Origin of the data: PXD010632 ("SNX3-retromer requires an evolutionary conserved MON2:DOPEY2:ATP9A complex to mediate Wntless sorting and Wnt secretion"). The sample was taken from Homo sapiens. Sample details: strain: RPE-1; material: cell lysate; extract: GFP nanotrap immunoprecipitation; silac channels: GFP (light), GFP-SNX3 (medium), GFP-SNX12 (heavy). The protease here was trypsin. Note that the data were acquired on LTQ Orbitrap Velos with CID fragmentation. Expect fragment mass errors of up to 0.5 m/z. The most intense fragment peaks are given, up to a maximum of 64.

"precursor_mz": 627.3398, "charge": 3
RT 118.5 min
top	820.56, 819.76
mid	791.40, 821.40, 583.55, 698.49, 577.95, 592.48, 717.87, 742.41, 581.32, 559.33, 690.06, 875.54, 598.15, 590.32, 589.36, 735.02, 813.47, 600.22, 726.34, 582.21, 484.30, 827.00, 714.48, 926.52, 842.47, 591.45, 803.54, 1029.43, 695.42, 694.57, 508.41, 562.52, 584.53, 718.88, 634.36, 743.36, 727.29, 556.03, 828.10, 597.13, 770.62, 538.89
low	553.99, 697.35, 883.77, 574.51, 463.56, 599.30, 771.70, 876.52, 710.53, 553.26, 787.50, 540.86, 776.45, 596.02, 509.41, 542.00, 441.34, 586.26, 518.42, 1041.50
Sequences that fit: {"LQGWQLIDLAEEYK[Label:13C(6)15N(2)]R[Label:13C(6)15N(4)]": "almost certain, 99%"}
Formula: C73[13C]12H132N16[15N]6O25
Monoisotopic mass: 1878.9959 Da
Precursor error: +0.9 ppm
Share of listed intensity explained: 30%
Bond coverage: 8 of 14
Protein: Phosphatidylinositol-3,5-bisphosphate 3-phosphatase MTMR6 (MTMR6, Q9Y217)
Protein's organism: Homo sapiens
Stretches of unproven order: L1-Q2, W4-L6, Y13-R15
Peak annotations: 484.30: y3+; 742.41: y5+; 813.47: y6+; 926.52: y7+; 1041.50: y8+; 577.95: y9++; 791.40: y12++; 819.76: y13++; 726.34: b6+; 690.06: b12-H2O++ or y11-NH3++; 698.49: y11++ or a6+; 743.36: y5+ 13C